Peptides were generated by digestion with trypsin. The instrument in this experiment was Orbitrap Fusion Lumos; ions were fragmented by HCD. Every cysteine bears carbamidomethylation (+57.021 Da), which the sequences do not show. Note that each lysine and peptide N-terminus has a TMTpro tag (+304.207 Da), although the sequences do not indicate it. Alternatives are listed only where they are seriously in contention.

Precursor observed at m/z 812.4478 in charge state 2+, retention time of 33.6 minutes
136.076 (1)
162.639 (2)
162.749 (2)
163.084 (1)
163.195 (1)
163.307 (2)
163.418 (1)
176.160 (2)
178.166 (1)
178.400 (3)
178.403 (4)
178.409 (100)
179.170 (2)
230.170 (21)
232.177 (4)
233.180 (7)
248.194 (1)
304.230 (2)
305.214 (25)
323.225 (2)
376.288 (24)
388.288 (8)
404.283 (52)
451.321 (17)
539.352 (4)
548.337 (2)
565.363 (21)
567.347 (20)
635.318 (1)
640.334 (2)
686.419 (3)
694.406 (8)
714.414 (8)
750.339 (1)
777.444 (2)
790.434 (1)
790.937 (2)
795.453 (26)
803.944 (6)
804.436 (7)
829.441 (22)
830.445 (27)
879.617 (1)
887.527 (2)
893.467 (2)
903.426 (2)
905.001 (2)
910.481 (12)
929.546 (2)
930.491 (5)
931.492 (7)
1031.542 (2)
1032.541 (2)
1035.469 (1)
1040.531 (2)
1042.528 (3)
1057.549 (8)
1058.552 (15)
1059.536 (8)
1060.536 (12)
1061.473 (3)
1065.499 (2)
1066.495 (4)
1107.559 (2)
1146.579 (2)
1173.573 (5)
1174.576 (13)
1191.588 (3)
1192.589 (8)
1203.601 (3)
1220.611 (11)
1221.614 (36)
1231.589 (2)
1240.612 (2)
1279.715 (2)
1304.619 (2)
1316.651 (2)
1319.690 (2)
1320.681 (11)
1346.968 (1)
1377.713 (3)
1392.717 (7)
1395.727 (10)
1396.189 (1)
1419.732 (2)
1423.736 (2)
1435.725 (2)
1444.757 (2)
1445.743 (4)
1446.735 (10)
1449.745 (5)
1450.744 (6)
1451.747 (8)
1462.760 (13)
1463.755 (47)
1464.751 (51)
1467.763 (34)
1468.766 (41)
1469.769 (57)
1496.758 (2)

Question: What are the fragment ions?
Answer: 136.076 is imm. Y; 305.214 is whole tag; 376.288 is a(1); 404.283 is b(1); 451.321 is y(1); 539.352 is a(2); 548.337 is y(2)-NH3; 565.363 is y(2); 567.347 is b(2); 686.419 is a(3); 694.406 is y(3); 714.414 is b(3); 777.444 is y(4)-H2O; 795.453 is y(4); 829.441 is b(4); 910.481 is y(5); 930.491 is b(5); 1031.542 is a(6); 1040.531 is y(6)-NH3; 1057.549 is y(6); 1059.536 is b(6); 1173.573 is b(7); 1220.611 is y(7)

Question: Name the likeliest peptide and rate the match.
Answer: VYFDTENK (confidence 99%)

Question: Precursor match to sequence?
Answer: m/z calculated: 812.4473. Resulting error: +0.6 ppm.

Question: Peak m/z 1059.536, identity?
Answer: That peak, m/z 1059.536, is b(6): the first 6 residues (VYFDTE), charge 1+.